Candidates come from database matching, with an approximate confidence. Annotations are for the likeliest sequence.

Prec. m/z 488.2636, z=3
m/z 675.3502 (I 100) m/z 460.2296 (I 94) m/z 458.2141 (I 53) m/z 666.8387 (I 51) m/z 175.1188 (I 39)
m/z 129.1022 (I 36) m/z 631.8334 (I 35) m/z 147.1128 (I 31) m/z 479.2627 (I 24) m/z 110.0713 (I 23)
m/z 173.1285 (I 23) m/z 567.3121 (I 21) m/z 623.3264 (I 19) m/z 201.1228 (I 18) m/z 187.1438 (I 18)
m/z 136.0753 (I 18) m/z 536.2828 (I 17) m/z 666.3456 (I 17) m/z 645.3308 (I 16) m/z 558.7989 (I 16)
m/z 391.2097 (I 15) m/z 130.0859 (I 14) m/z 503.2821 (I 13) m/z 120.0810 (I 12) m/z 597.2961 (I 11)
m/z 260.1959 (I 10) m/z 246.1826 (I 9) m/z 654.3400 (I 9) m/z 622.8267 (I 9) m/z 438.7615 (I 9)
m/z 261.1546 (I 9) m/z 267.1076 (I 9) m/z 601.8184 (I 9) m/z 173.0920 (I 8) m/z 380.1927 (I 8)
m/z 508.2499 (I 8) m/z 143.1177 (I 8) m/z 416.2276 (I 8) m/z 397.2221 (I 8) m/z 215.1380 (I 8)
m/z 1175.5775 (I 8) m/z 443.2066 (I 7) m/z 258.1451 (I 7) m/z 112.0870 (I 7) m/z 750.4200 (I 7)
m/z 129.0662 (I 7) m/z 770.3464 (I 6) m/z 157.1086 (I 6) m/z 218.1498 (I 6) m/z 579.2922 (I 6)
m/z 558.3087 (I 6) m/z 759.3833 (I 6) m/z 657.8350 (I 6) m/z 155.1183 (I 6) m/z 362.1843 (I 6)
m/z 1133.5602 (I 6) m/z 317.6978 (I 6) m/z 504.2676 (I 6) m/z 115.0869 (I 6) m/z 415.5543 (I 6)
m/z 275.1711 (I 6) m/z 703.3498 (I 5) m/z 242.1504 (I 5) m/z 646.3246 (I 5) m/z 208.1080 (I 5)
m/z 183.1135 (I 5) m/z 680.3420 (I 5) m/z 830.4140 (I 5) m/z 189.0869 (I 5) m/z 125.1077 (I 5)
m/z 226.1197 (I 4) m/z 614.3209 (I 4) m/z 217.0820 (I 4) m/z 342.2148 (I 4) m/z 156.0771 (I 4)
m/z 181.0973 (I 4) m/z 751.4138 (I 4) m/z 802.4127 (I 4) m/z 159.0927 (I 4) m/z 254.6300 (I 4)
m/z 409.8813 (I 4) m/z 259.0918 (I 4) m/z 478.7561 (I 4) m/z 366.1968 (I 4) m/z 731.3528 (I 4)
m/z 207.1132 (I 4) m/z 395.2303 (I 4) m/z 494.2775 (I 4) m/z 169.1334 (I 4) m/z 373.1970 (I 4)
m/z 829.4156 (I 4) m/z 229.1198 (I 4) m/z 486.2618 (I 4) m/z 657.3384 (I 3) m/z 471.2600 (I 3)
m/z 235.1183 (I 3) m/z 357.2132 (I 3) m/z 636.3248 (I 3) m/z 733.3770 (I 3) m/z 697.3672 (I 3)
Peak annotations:
675.3502	y(10)++
666.8387	y(10)-NH3++
175.1188	y(1)
631.8334	y(9)++
173.1285	a(2)
567.3121	y(8)++
623.3264	y(9)-NH3++
201.1228	b(2)
666.3456	y(10)-H2O++
558.7989	y(8)-NH3++
503.2821	y(7)++
120.0810	imm(F)
622.8267	y(9)-H2O++
438.7615	y(6)++
112.0870	imm(R-NH3)
157.1086	y(1)-H2O
558.3087	y(8)-H2O++
317.6978	y(4)++
183.1135	b(2)-H2O
494.2775	y(7)-H2O++
636.3248	b(10)-NH3++
ID: LSEQELEFRRR
Assignment confidence: 0.99
Calculated monoisotopic mass: 1461.7688 Da
Explained intensity: 36%
Bond coverage: 7 of 10
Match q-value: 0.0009
Protein's organism: Mus musculus
Neutral mass: 1461.769 Da
Order not fixed by the main ion series: L6-E7, F8-R10

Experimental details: The study covers Homo sapiens and Mus musculus. The digest was prepared with trypsin. The fragments were produced by HCD.